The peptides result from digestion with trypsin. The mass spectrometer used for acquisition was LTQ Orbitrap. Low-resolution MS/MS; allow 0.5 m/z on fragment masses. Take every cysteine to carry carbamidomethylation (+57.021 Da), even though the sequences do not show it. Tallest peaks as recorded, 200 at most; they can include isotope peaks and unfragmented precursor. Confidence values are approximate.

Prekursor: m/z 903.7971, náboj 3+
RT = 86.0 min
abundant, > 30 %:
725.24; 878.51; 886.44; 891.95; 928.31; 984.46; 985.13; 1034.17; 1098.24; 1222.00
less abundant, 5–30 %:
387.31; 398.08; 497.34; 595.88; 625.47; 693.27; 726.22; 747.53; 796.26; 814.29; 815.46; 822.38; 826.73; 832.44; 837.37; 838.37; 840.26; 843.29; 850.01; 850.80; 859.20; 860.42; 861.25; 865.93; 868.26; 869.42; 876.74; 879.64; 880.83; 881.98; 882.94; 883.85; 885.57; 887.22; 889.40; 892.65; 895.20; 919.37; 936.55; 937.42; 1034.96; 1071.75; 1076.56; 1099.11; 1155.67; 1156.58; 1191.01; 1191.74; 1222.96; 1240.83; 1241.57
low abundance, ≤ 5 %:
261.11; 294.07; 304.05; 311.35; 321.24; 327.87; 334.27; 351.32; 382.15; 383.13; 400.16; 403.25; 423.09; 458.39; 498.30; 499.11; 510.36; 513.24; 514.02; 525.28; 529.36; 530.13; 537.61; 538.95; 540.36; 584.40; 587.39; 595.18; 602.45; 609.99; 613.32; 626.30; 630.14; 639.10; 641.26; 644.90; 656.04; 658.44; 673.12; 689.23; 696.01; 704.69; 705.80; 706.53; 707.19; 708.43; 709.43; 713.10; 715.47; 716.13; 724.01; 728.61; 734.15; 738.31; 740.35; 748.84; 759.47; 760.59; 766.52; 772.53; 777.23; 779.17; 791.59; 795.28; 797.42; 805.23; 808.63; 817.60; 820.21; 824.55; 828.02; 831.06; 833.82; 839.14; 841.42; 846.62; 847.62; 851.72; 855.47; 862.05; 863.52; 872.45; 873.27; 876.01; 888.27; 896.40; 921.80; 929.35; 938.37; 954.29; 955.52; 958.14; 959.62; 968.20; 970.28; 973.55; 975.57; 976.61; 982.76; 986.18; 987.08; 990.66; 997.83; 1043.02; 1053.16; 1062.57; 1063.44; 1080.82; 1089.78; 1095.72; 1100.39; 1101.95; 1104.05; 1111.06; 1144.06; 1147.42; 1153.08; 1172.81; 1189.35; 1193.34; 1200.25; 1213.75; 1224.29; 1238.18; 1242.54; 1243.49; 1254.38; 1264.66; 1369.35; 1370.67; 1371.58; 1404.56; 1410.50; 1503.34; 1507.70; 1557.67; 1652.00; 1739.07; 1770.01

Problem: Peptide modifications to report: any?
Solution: Yes, it carries a heavy SILAC label on K25.

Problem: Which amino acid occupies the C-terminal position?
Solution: K, lysine.

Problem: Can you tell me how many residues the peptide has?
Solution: The peptide is 25 residues long.

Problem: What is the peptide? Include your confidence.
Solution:
1) QTVADQVLVGSYCVFSNQGGLVHPK[Label:13C(6)] [99%]

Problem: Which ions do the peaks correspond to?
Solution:
387.31  y3+
725.24  y13++
850.01  y15++
878.51  y16++
928.31  y17++
984.46  y18++
1034.17  y19++
1098.24  y20++
1155.67  y21++
1191.01  y22++
1240.83  y23++
861.25  y24+++
855.47  b8+
837.37  b8-H2O+
838.37  b8-NH3+
936.55  b9-H2O+
1222.00  b23-H2O++ or b23-NH3++